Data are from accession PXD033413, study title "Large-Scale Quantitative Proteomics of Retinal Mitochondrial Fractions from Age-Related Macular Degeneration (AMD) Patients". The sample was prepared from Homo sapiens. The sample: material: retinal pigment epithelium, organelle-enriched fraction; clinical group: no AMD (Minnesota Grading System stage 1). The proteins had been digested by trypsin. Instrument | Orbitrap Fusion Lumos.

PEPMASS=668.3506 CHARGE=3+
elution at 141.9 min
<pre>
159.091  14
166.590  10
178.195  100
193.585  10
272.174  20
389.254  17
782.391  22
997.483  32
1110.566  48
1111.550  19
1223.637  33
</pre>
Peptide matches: {"IWTELHILSQFMDTLR": "90%"}
Molecular formula: C92H143N23O25S | Theoretical neutral mass: 2002.0346 Da | Precursor mass error: -2.3 ppm | Matched intensity: 47% | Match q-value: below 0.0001 | Residues the ladder does not order: I1-I7, S9-Q10, F11-D13, T14-R16
Fragment annotation: 1110.566 = y9, 997.483 = y8, 782.391 = y6, 272.174 = a2, 389.254 = y3, 159.091 = Imm-W